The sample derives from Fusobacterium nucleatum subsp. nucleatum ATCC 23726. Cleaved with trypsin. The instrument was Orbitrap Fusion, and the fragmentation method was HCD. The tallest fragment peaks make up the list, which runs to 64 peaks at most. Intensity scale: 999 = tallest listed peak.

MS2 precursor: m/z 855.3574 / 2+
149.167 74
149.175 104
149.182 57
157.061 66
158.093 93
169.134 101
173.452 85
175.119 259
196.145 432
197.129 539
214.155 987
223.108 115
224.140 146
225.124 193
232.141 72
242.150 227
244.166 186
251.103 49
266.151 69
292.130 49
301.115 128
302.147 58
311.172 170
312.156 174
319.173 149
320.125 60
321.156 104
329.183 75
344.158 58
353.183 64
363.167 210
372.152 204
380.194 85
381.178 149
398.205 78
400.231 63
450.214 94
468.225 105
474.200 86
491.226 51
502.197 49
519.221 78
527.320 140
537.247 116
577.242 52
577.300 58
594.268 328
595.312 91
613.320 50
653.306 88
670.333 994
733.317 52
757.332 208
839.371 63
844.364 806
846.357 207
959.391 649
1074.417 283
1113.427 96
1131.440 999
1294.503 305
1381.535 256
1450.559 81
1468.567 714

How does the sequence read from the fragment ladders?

For the precursor at m/z 855.3574 in charge state 2+, the neutral mass is 1708.700 Da.

The y series is read from the C-terminus and starts from water plus a proton (19.018):
y1 175.119: +156.101 = R
y2 232.141: +57.022 = G
y3 319.173: +87.032 = S
y4 450.214: +131.041 = M
y5 537.247: +87.033 = S
y6 594.268: +57.021 = G
y7 757.332: +163.064 = Y
y8 844.364: +87.032 = S
y9 959.391: +115.027 = D
y10 1074.417: +115.026 = tentatively D
y11 1131.440: +57.023 = G
y12 1294.503: +163.063 = Y
y13 1381.535: +87.032 = S
y14 1468.567: +87.032 = S
Between the last y ion and the whole peptide (MH+): 241.14 = a gap that may be L/I + Q (this step gives no order)

From the N-terminus, the b series, with one proton (1.007) as its origin:
b2 242.150: +241.143 = a gap that may be L/I + Q (this step gives no order)
b3 329.183: +87.033 = S

These steps get as far as [241.143 Da]SSYG[115.026 Da]DSYGSMSGR, leaving the gaps open.

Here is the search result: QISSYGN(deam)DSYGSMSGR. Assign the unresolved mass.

The gap of 241.143 is QI, calculated 241.143.
The gap of 115.026 is N(deam), calculated 115.027.
The whole peptide comes to 1708.700 Da, against 1708.700 measured.

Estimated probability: 99%
Annotation: 175.119: y1, 232.141: y2, 319.173: y3, 450.214: y4, 537.247: y5, 594.268: y6, 757.332: y7, 844.364: y8, 959.391: y9, 1074.417: y10, 1131.440: y11, 1294.503: y12, 1381.535: y13, 1468.567: y14, 242.150: b2, 329.183: b3, 158.093: y1-NH3, 302.147: y3-NH3, 577.242: y6-NH3, 1113.427: y11-H2O, 1450.559: y14-H2O, 224.140: b2-H2O, 225.124: b2-NH3, 311.172: b3-H2O, 312.156: b3-NH3, 398.205: b4-H2O, 733.317: b7-H2O, 214.155: a2, 846.357: parent-H2O 2+, 223.108: int SY-CO, 251.103: int SY